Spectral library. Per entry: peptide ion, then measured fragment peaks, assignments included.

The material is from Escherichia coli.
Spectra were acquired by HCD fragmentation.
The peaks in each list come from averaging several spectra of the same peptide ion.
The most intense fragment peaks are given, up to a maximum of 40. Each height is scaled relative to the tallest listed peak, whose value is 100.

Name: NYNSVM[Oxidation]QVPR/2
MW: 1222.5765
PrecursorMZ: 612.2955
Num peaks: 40
85.085 11
87.056 6 a1
88.040 7
101.108 10
120.081 6
124.431 7
124.472 8
124.482 11
124.488 10
124.492 15
124.498 23
124.507 16
124.517 25
124.526 19
124.537 16
124.548 7
129.102 100
136.076 26 imm(Y)
146.060 6
175.119 19 y1
183.149 17
228.170 8
233.092 9
250.118 42 a2
272.172 27 y2
278.113 14 b2
301.777 16
450.245 6
582.335 6 y5-64
646.333 10 y5
764.404 9
765.407 16
768.434 8 y7-64
832.435 9 y7
880.434 15
882.479 15 y8-64
946.478 12 y8
994.459 13
995.460 50
1094.529 25
Confidence: high

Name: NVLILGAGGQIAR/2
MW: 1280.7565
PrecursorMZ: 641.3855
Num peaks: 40
101.072 7 imm(Q)
102.056 10
110.072 13
116.071 8
120.081 27
129.103 15
136.076 28
147.113 13
169.133 6
171.113 9 int(LG)
175.120 11 y1
183.149 11
186.124 19 a2
197.129 7
201.124 7
203.103 6
207.113 15
211.144 16
214.119 21 b2
215.140 9
217.082 8
229.155 11
230.114 7
231.098 11
244.131 15
244.165 12
250.156 7
314.171 9
327.204 24 b3
341.183 6
413.241 100
528.300 11
542.789 14
601.344 6 y6
611.281 6
623.374 8
729.401 26 y8
842.489 26 y9
955.567 10 y10
1068.646 7 y11
Confidence: high

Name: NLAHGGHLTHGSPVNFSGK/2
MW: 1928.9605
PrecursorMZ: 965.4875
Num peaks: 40
129.102 52 y1-18
147.113 31 y1
181.109 22 int(AH-28)
200.139 93 a2
204.134 57 y2
209.103 23 int(AH)
228.134 91 b2
234.124 27 int(NF-28)
262.119 24 int(NF)
291.166 100 y3
299.171 39 b3
311.171 54 int(PVN)
408.236 26 a4
436.230 44 b4
438.235 69 y4
493.253 25 b5
535.253 20 y5-17
550.274 30 b6
552.278 78 y5
582.786 36 b12-18^2
591.791 40 b12^2
659.337 40 a7
687.332 55 b7
746.875 23 b15^2
747.365 36 b15^2 iso1
748.399 80 y7
772.422 26 a8
800.416 38 b8
816.407 28 y16^2
883.450 30 b9-18
884.429 26 b9-17
892.451 51 y9
901.445 41
1029.513 36 y10
1038.526 23 b10
1095.547 20 b11
1130.561 29 y11
1164.569 28 b12-18
1182.580 33 b12
1494.750 35 y15
Confidence: high

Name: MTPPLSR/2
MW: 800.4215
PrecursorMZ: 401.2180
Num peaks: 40
120.081 34
129.102 29
130.087 13
131.082 8
136.076 33
143.118 9
147.113 19
158.092 6 y1-17
159.076 5
160.079 90
166.061 4
171.113 5
173.128 5 int(LS-28)
175.119 39 y1
181.097 6
185.165 30
186.088 8
199.181 7
201.123 4 int(LS)
204.134 9
205.101 40 a2
215.139 5
223.156 5
233.096 15 b2
236.648 27 y4^2
245.125 5 y2-17
251.150 12
260.197 9
262.151 7 y2
285.174 63 y5^2
375.236 15 y3
412.255 7
413.241 5
446.272 9
455.265 8 y4-17
472.288 99 y4
552.317 6 y5-17
569.341 100 y5
670.391 9 y6
687.415 6
Confidence: high